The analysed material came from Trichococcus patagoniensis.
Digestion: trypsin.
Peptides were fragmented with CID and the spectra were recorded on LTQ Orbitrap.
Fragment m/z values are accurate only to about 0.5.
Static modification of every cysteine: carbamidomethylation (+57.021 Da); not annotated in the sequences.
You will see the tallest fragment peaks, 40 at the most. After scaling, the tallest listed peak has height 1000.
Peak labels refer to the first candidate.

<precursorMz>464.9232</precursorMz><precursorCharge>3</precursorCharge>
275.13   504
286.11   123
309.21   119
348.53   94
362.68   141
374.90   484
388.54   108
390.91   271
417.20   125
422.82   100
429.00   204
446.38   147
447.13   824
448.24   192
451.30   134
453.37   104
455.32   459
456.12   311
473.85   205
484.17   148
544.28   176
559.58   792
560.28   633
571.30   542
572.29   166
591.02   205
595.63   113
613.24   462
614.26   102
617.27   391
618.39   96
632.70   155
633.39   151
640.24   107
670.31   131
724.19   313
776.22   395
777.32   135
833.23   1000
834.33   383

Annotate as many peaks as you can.
275.13 y2
309.21 y6^2
390.91 y7^2
417.20 b7^2
447.13 y4
448.24 y4+i
455.32 y8^2
473.85 b8^2
484.17 b4
559.58 b10^2
560.28 y5
591.02 y10^2
613.24 b5
614.26 b5+i
617.27 y6
618.39 y6+i
640.24 y11^2
776.22 b6
777.32 b6+i
833.23 b7
834.33 b7+i

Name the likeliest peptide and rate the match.
- LVRDEYGIGDKK | confident